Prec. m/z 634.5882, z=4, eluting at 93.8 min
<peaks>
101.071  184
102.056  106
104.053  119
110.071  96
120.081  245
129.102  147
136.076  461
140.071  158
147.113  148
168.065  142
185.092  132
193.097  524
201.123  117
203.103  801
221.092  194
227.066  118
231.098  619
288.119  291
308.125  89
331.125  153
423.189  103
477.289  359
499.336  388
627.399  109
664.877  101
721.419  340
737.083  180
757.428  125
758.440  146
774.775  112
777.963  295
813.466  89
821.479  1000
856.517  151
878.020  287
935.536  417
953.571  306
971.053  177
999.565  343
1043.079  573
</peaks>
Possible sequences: {"TEGYSGADISIIVRDSLMQPVRK": "99%"}
Modified residues: none
Theoretical neutral mass: 2534.3163 Da
Intensity explained: 78%
Bond coverage: 15 of 22
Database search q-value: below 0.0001
Taxon: Mus musculus
Labelled peaks:
101.071: imm(Q)
102.056: imm(E)
104.053: imm(M)
129.102: y1-H2O
136.076: imm(Y)
147.113: y1
193.097: internal GY-CO
201.123: internal IS
203.103: a2
221.092: internal GY
231.098: b2
288.119: b3
308.125: internal GYS
331.125: internal SGAD
499.336: y4
627.399: y5
664.877: y11++
721.419: y12++
758.440: y6
777.963: y13++
821.479: y14++
878.020: y15++
935.536: y16++
971.053: y17++
999.565: y18++
1043.079: y19++

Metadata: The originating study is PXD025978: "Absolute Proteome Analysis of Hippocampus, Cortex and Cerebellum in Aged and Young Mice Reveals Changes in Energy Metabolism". The sample was sourced from Mus musculus. Experimental condition: strain: C57BL/10J; extract: SDS lysate, MED FASP LysC and trypsin digest. enzyme=trypsin. Recorded with HCD fragmentation (instrument: Q Exactive HF).